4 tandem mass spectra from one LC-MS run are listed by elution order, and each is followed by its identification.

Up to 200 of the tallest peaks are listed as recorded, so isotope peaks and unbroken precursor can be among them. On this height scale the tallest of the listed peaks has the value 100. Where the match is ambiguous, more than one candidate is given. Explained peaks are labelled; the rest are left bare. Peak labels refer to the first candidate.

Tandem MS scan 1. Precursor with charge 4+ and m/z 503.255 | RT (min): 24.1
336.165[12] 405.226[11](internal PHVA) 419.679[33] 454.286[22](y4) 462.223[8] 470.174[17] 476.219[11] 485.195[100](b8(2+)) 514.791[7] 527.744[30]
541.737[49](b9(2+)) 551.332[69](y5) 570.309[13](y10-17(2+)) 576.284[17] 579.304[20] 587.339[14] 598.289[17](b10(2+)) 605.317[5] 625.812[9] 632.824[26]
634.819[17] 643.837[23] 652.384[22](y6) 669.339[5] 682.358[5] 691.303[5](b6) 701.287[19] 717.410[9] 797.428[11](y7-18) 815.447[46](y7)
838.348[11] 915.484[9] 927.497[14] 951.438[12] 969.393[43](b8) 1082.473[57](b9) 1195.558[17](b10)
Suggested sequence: MHVEHGYDLIYTPHVAK
Confidence: 90%

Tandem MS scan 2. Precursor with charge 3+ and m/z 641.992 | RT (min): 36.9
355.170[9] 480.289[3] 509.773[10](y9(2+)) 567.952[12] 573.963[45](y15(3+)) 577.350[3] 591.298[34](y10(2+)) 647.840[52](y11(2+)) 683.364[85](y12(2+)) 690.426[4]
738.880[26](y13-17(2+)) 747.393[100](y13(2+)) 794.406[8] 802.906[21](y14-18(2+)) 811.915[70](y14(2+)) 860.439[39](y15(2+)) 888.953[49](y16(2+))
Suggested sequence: FGPEQALYATAESLRDR
Confidence: 99%

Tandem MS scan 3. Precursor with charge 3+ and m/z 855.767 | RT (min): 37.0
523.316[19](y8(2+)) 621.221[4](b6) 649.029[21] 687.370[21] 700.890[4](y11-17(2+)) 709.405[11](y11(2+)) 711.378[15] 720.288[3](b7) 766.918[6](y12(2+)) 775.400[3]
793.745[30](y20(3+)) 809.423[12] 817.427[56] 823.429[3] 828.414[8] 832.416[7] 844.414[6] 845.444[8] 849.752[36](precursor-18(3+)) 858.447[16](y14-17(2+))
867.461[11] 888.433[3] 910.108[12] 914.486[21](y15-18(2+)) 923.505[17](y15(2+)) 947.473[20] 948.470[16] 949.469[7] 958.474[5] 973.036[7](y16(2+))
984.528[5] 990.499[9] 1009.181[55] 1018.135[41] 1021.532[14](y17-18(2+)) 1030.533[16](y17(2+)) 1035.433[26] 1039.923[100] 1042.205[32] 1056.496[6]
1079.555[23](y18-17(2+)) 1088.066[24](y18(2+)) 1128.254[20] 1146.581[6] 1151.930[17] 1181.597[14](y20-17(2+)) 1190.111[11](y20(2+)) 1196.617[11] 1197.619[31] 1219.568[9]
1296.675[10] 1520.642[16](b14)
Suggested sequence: DAGFDDVIAEDRTDQFVQVLRR
Confidence: 90%

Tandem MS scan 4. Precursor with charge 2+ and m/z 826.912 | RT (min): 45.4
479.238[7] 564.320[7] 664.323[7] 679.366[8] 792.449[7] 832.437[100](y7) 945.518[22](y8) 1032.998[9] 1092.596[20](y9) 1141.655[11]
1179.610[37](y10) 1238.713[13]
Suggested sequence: NDPFSFLPQGFLDR
Confidence: 90%

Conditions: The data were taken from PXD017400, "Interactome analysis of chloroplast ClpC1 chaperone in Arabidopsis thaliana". Sample organism: Arabidopsis thaliana. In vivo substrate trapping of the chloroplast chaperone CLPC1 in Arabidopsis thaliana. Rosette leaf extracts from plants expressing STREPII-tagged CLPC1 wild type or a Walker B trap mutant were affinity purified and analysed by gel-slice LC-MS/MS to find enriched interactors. Recorded for this sample: material: rosette leaf, StrepTactin affinity eluate. The proteins underwent trypsin digestion. Spectra from Q Exactive.